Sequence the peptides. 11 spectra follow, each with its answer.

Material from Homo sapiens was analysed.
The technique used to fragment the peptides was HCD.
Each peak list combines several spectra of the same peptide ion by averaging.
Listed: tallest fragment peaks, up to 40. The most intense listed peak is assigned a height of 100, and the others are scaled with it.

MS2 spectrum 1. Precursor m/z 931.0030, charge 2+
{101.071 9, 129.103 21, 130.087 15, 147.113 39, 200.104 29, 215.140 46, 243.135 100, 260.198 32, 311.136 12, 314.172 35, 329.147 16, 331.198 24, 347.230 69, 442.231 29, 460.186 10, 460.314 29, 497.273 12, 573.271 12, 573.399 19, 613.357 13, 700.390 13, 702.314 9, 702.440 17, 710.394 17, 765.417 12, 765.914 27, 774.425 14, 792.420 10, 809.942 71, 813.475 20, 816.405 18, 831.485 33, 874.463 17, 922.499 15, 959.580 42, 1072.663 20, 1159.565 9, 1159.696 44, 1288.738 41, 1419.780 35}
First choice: LEAQMESLKEELLSLK (prob. 99%)
Explained intensity: 92%; Protein match: Keratin, type I cuticular Ha3-II (KRT33B, Q14525); Stretches of unproven order: none
Annotated peaks:
ion	m/z
b2	243.135
y14++	809.942
y3	347.230
a2	215.140
y10	1159.696
y8	959.580
y11	1288.738
y1	147.113
y12	1419.780
b3	314.172
y7	831.485
y2	260.198
int. AQ	200.104
b4	442.231
y4	460.314
y13-NH3++	765.914
y1-H2O	129.103
y7-H2O	813.475
y9	1072.663
y5	573.399
y15++	874.463
y6	702.440
y12++	710.394
int. EAQ	329.147
y1-NH3	130.087
parent-NH3++	922.499
y13++	774.425
y13-H2O++	765.417
int. EAQ-H2O	311.136
b5	573.271
int. EAQM	460.186
b6	702.314
Q immonium	101.071
b10	1159.565

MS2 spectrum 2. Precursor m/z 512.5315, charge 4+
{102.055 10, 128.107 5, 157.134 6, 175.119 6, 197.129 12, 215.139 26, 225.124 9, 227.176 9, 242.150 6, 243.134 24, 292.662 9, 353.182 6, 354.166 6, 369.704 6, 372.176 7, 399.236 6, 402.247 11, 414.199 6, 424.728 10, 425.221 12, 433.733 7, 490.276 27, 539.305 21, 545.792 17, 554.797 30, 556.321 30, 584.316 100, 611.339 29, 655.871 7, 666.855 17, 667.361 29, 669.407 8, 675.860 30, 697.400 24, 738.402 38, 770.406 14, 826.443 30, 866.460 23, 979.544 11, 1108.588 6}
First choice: [+42.0106]-RTVNALEIELQAQHNLR (prob. 99%)
Explained intensity: 89%; Stretches of unproven order: R1-V3, N4-A5, N15-L16
Annotated peaks:
ion	m/z
b5	584.316
y6	738.402
b7	826.443
a5	556.321
y9++	554.797
y11++	675.860
y5	667.361
y10++	611.339
y8++	490.276
int. LE-CO	215.139
int. LE	243.134
b6	697.400
y7	866.460
y4	539.305
y11-H2O++	666.855
y9-H2O++	545.792
y7-NH3++	425.221
y8	979.544
y3	402.247
E immonium	102.055
int. LE-H2O	225.124
b5++	292.662
a6	669.407
y7++	433.733
int. EIE	372.176
y1	175.119
y6++	369.704
y9	1108.588
int. EIE-H2O	354.166
int. LQ	242.150
b3	399.236

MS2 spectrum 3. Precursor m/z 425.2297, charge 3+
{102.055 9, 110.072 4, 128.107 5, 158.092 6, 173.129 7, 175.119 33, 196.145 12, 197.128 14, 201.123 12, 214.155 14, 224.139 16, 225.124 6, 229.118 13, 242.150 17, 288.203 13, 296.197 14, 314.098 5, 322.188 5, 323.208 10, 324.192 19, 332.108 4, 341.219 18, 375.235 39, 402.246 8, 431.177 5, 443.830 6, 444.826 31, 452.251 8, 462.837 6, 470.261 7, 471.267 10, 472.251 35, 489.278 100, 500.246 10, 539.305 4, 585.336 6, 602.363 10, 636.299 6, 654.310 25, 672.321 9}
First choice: QLVESDINSLR (prob. 99%)
Explained intensity: 78%; Protein match: Keratin, type I cuticular Ha3-II (KRT33B, Q14525); Stretches of unproven order: Q1-L2, S5-D6
Annotated peaks:
ion	m/z
y4	489.278
y3	375.235
y4-NH3	472.251
y1	175.119
b6-H2O	654.310
b3-NH3	324.192
b3	341.219
b2	242.150
b2-H2O	224.139
a2	214.155
y2	288.203
int. VE	229.118
int. SL	201.123
b3-H2O	323.208
y4-H2O	471.267
y5	602.363
E immonium	102.055
b6	672.321
b4-H2O	452.251
b4	470.261
int. SL-CO	173.129
y1-NH3	158.092
y5-NH3	585.336
b2-NH3	225.124
int. VESD	431.177
int. ESD-H2O	314.098
int. ESD	332.108

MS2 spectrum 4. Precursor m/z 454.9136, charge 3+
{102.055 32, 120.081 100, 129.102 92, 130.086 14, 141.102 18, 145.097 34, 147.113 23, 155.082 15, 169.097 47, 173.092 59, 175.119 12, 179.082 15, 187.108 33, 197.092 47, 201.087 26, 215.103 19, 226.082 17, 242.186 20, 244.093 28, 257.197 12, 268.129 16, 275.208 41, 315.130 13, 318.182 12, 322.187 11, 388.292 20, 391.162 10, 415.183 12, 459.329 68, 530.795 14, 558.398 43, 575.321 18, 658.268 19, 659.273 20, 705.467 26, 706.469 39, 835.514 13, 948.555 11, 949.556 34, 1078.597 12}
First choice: [+42.0106]-TAAENEFVALKK (prob. 99%)
Explained intensity: 73%; Protein match: Keratin, type II cytoskeletal 75 (KRT75, O95678); Stretches of unproven order: T1-A2, A3-E4, N5-E6
Annotated peaks:
ion	m/z
F immonium	120.081
y1-H2O	129.102
y4	459.329
int. AE-CO	173.092
b2-H2O	197.092
y5	558.398
y2	275.208
a2	187.108
E immonium	102.055
int. EN	244.093
y6	705.467
int. AE	201.087
y1	147.113
y3	388.292
int. LK	242.186
b2	215.103
b6	658.268
int. EN-H2O	226.082
b3-H2O	268.129
y1-NH3	130.086
int. AEN	315.130
int. FVA	318.182
y2-H2O	257.197
b4	415.183
y8	948.555
int. NEF	391.162

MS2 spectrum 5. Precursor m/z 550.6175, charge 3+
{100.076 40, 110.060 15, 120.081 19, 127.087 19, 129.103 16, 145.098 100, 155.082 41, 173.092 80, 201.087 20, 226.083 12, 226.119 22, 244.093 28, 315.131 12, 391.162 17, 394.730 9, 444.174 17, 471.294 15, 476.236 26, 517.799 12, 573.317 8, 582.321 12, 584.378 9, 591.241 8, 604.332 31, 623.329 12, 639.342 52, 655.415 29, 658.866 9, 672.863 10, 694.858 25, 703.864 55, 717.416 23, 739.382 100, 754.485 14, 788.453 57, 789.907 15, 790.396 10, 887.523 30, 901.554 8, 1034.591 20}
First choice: ATAENEFVALKKDVD (prob. 99%)
Explained intensity: 82%; Stretches of unproven order: K12-D15
Annotated peaks:
ion	m/z
y13++	739.382
a2	145.098
b2	173.092
y7	788.453
y12++	703.864
y11++	639.342
b2-H2O	155.082
y5	604.332
y8	887.523
int. EN	244.093
y4	476.236
y12-H2O++	694.858
y6	717.416
b3-H2O	226.119
int. AE	201.087
y9	1034.591
F immonium	120.081
int. NEF	391.162
int. AENE	444.174
y14++	789.907
int. KKDV	471.294
y10++	582.321
int. EN-H2O	226.083
y9++	517.799
int. AEN	315.131
y14++ 13C	790.396
y7++	394.730
y10-H2O++	573.317

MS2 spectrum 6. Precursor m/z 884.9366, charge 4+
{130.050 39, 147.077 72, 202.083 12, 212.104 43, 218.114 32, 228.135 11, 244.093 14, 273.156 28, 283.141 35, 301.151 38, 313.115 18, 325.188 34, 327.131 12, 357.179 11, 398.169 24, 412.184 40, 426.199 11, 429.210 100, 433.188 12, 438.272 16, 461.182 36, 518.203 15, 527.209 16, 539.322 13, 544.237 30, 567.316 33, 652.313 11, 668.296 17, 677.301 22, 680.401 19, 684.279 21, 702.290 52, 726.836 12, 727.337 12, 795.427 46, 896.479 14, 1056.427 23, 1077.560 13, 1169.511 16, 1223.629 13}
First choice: SGGVC[+57.0215]GPSPPC[+57.0215]ITTVSVNESLLTPLNLEIDPNAQ (prob. 90%)
Explained intensity: 83%; Stretches of unproven order: S1-G3, P7-S8, P9-C11, T13-T23, P24-I29, P31-N32
Annotated peaks:
ion	m/z
y4	429.210
y1	147.077
b8	702.290
int. PN	212.104
y4-NH3	412.184
y1-NH3	130.050
b4	301.151
b5	461.182
b4-H2O	283.141
int. PLN	325.188
int. PLNLE	567.316
y2	218.114
y5	544.237
a4	273.156
int. DPNA	398.169
b11	1056.427
b8-H2O	684.279
int. PLNLEI	680.401
b12	1169.511
int. PLNL	438.272
y5-NH3	527.209
b6	518.203
int. NE	244.093
y11	1223.629
b3	202.083
int. DPN	327.131
a5	433.188
int. PSPPC[+57.0215]I	652.313
int. LN	228.135
int. NLE	357.179

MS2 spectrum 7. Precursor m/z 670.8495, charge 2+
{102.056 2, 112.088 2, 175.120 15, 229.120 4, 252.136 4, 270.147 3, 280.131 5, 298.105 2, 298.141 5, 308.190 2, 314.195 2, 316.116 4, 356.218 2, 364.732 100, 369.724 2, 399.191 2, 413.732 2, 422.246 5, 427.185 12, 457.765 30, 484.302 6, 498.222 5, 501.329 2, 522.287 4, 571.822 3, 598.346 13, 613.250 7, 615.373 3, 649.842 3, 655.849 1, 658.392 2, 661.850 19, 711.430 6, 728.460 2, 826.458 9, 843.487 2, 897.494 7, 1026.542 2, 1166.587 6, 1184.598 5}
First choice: Q[-17.0265]SVEADINGLRR (prob. 99%)
Explained intensity: 94%; Stretches of unproven order: Q1-S2, G9-R11
Annotated peaks:
ion	m/z
y6++	364.732
y8++	457.765
parent-H2O++	661.850
y1	175.120
y5-NH3	598.346
b4	427.185
y7-NH3	826.458
y8-NH3	897.494
b6	613.250
y6-NH3	711.430
b11	1166.587
y4-NH3	484.302
b3-H2O	280.131
b3	298.141
b5	498.222
y7++	422.246
y9++	522.287
int. VE	229.120
int. EAD	316.116
y10++	571.822
a3	270.147
y5	615.373
y9-NH3	1026.542
y4	501.329
R-NH3 immonium	112.088
E immonium	102.056
y6	728.460
y7-NH3++	413.732
y6-NH3++	356.218
y7	843.487
y2-NH3	314.195
a4	399.191
int. EAD-H2O	298.105

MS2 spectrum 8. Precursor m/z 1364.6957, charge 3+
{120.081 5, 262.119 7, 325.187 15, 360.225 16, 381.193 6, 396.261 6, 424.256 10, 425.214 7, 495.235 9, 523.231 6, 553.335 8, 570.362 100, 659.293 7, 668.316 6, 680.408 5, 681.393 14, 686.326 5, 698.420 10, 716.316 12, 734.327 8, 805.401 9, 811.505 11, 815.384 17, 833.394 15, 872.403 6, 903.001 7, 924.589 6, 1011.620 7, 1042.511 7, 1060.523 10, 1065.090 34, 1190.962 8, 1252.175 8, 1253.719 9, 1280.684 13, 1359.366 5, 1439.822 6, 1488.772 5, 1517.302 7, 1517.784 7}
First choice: FGGFGGPGGVGGLGGPGGFGPGGYPGGIHEVSVNQSLLQPLNVK (prob. 90%)
Explained intensity: 87%; Protein match: Keratin, type II cytoskeletal 2 epidermal (KRT2, P35908); Stretches of unproven order: F1-G3, F4-G6, P7-G9, G11-L13, G14-F19, P21-Y24, P25-I28, H29-V31, S32-V33, N34-Q35, P40-L41, N42-K44
Annotated peaks:
ion	m/z
y5	570.362
y20++	1065.090
b10-H2O	815.384
y3	360.225
int. PLN	325.187
b10	833.394
y6-NH3	681.393
y25++	1280.684
b9-H2O	716.316
y7	811.505
y6	698.420
b13	1060.523
int. PLNV	424.256
a6	495.235
a10	805.401
y11	1253.719
b9	734.327
y5-NH3	553.335
y24++	1252.175
b3	262.119
b8-H2O	659.293
y16++	903.001
y9	1011.620
int. PGGVGG	425.214
b13-H2O	1042.511
y13	1439.822
b11-H2O	872.403
y8	924.589
b6	523.231
F immonium	120.081

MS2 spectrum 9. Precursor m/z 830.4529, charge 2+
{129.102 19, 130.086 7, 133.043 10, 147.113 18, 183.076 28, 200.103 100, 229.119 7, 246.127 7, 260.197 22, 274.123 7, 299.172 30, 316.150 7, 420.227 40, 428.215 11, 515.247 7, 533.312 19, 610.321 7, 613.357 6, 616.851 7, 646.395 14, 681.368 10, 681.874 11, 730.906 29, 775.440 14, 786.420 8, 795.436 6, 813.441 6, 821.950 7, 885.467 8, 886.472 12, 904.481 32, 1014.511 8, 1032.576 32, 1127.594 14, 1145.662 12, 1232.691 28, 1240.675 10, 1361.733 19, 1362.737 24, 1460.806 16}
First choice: AQVESLKEELLC[+57.0215]LK (prob. 99%)
Explained intensity: 96%; Stretches of unproven order: A1-Q2
Annotated peaks:
ion	m/z
b2	200.103
y3	420.227
y7	904.481
y8	1032.576
b3	299.172
y12++	730.906
b2-NH3	183.076
y10	1232.691
y11 13C	1362.737
y2	260.197
y1-H2O	129.102
y11	1361.733
y4	533.312
y1	147.113
y12	1460.806
y6	775.440
y5	646.395
b10	1127.594
y9	1145.662
y7-H2O	886.472
y11++ 13C	681.874
b4	428.215
C(cam) immonium	133.043
y11++	681.368
b11	1240.675
b9	1014.511
b8	885.467
y13-NH3++	786.420
y10++	616.851
y1-NH3	130.086
int. LC[+57.0215]-CO	246.127
int. VE	229.119
int. VES	316.150
b5	515.247
b6-H2O	610.321
int. LC[+57.0215]	274.123

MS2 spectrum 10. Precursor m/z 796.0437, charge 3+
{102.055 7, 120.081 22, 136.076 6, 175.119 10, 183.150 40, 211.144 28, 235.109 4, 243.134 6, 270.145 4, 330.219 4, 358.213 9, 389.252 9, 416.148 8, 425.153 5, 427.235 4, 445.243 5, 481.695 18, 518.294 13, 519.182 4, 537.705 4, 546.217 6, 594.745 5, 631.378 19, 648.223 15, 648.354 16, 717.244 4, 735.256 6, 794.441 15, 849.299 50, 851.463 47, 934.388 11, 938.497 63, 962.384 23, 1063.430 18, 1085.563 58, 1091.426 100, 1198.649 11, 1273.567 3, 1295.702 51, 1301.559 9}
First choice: [+42.0106]-RC[+57.0215]C[+57.0215]ESNLEPLFSGYIETLR (prob. 99%)
Explained intensity: 98%; Protein match: Keratin, type II cuticular Hb5 (KRT85, P78386); Stretches of unproven order: R1-C3, T17-L18
Annotated peaks:
ion	m/z
b8	1091.426
y8	938.497
y9	1085.563
y11	1295.702
b6	849.299
y7	851.463
int. PL-CO	183.150
int. PL	211.144
b7	962.384
F immonium	120.081
y5	631.378
b7++	481.695
a8	1063.430
y11++	648.354
y6	794.441
b4	648.223
y4	518.294
a7	934.388
y10	1198.649
y1	175.119
int. PLF	358.213
b10	1301.559
y3	389.252
b6-H2O++	416.148
E immonium	102.055
Y immonium	136.076
b5	735.256
int. LE	243.134
b8++	546.217
int. PLFS	445.243
b9++	594.745
b6++	425.153
b3	519.182
int. FS	235.109
b8-NH3++	537.705
b5-H2O	717.244
a10	1273.567

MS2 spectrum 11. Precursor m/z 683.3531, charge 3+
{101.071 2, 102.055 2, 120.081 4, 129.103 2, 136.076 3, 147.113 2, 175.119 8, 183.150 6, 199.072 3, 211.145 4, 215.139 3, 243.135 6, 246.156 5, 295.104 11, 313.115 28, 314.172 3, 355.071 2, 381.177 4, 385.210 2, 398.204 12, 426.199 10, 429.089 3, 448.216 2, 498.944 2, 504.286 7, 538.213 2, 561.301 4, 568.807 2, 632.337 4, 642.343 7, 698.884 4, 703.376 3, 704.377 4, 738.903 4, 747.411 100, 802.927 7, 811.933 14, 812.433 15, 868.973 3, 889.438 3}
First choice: Q[-17.0265]SNLEPLFEGYIETLRR (prob. 99%)
Explained intensity: 84%; Stretches of unproven order: Q1-S2, G10-R16
Annotated peaks:
ion	m/z
y12++	747.411
b3	313.115
y13++ 13C	812.433
y13++	811.933
a4	398.204
b3-H2O	295.104
b4	426.199
y1	175.119
y13-H2O++	802.927
y8++	504.286
y10++	642.343
int. LE	243.135
int. PL-CO	183.150
int. PL	211.145
y12-NH3++	738.903
F immonium	120.081
y11++	698.884
int. TL	215.139
b2	199.072
Y immonium	136.076
b5-NH3	538.213
E immonium	102.055
y9++	568.807